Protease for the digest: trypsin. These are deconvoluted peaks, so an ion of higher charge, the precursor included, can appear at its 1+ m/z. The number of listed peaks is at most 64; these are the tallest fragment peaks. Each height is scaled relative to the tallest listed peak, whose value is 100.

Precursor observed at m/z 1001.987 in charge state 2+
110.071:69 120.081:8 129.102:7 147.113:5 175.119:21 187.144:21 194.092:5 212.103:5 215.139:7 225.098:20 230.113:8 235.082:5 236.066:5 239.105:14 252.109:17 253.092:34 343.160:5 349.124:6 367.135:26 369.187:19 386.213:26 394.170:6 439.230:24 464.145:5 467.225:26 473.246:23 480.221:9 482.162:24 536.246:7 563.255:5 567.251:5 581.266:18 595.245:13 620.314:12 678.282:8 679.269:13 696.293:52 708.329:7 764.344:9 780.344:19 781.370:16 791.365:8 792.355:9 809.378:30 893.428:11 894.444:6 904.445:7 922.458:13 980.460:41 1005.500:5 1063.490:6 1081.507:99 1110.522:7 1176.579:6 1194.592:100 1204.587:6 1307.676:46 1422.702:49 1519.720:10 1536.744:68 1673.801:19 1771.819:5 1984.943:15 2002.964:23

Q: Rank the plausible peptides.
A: TLDHNDIITSLC[Carbamidomethyl]FSPNR - 99%

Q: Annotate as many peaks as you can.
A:
y10: 1194.59
y9: 1081.51
imm H: 110.07
y13: 1536.74
b6: 696.29
y12: 1422.70
y11: 1307.68
y8: 980.46
int. DH: 253.09
b7: 809.38
y3: 386.21
int. DHN: 367.14
b4: 467.23
int. DHND: 482.16
a4: 439.23
p: 2002.96
y4: 473.25
a2: 187.14
y1: 175.12
int. DH-CO: 225.10
y6: 780.34
y3-NH3: 369.19
y14: 1673.80
b5: 581.27
int. HN: 252.11
b8: 922.46
b6-NH3: 679.27
y5: 620.31
y7: 893.43
y13-NH3: 1519.72
int. LDHN: 480.22
b7-NH3: 792.36
b7-H2O: 791.37
imm F: 120.08
b6-H2O: 678.28
b8-H2O: 904.45
b2: 215.14
y9-H2O: 1063.49
y10-H2O: 1176.58
b5-H2O: 563.26
int. PN: 212.10
b9-H2O: 1005.50
int. NDI: 343.16
y15-NH3: 1771.82

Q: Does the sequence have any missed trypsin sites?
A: No site was missed.

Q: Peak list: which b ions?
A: b2, b4, b5, b6, b7 and b8.